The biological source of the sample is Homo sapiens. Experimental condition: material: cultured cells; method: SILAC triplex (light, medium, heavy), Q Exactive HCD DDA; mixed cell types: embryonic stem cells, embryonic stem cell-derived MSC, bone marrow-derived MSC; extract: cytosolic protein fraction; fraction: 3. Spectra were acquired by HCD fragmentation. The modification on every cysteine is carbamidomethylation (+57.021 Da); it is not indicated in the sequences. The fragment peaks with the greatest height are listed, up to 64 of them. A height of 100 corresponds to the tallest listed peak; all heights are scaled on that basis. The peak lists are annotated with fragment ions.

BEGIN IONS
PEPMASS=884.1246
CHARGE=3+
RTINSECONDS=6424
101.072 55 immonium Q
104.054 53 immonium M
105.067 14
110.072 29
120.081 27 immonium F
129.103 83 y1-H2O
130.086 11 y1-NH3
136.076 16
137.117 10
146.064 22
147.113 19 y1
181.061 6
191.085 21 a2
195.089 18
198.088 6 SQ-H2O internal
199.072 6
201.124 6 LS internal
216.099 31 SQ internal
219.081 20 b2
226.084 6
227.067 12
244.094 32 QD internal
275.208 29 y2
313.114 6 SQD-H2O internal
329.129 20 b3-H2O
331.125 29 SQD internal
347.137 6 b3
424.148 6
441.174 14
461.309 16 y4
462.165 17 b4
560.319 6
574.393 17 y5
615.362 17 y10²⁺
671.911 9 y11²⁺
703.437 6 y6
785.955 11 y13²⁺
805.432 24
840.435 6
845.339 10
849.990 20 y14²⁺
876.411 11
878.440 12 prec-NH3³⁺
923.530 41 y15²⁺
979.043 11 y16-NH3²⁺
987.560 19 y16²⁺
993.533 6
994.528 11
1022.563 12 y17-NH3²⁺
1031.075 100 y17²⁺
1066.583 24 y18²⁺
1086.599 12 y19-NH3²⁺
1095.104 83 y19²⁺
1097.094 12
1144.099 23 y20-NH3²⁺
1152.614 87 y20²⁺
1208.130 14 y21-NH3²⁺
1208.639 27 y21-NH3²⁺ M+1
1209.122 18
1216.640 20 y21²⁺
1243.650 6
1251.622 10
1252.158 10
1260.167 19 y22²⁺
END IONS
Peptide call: MSQDGASQFQEVIRQELELSVKK [confident, 99%]
Modifications: none; Matched intensity: 79%